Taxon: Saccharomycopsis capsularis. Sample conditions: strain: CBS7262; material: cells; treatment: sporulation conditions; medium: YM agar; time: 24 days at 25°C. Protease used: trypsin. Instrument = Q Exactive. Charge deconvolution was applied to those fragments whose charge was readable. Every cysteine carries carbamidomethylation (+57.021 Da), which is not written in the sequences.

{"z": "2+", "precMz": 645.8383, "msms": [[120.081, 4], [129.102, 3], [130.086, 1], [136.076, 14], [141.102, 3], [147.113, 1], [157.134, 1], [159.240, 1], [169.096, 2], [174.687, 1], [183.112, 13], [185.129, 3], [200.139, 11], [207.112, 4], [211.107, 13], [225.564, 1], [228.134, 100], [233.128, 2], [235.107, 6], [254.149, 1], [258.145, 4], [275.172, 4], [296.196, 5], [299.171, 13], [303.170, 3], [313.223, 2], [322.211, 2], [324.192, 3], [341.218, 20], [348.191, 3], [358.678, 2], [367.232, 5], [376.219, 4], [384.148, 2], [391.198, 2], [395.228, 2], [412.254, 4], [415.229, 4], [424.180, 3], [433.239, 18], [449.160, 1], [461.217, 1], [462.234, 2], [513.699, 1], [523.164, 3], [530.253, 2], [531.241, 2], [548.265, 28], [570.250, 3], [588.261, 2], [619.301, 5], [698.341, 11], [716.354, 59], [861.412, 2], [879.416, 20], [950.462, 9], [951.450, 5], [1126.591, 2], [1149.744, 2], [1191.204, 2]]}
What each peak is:
y1 +K	147.113
y2 +Q	275.172
y3 +T	376.219
y4 +G	433.239
y5 +N(+0.98)	548.265
y6 +A	619.301
y7 +P	716.354
y7 2+	358.678
y8 +Y	879.416
y9 +A	950.462
b2 +LN	228.134
b3 +I	341.218
b4 +A	412.254
y1-H2O	129.102
y1-NH3	130.086
y2-NH3	258.145
y4-H2O	415.229
y5-H2O	530.253
y5-NH3	531.241
y7-H2O	698.341
y8-H2O	861.412
b2-NH3	211.107
b3-NH3	324.192
b4-NH3	395.228
a2	200.139
a3	313.223
int PA-CO	141.102
int IA-CO	157.134
int PA	169.096
int IA	185.129
int AY-CO	207.112
int AY	235.107
int NIA	299.171
int IAY	348.191
int NIAY	462.234
int PAN(+0.98)GTQ	570.250
Y immonium	136.076
Peptide: LNIAYPAN(+0.98)GTQK, 99%
Mods: deamidation on N8
Molecular formula: C57H91N15O19
Share of listed intensity explained: 86%
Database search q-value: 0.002
Residues the ladder does not order: L1-N2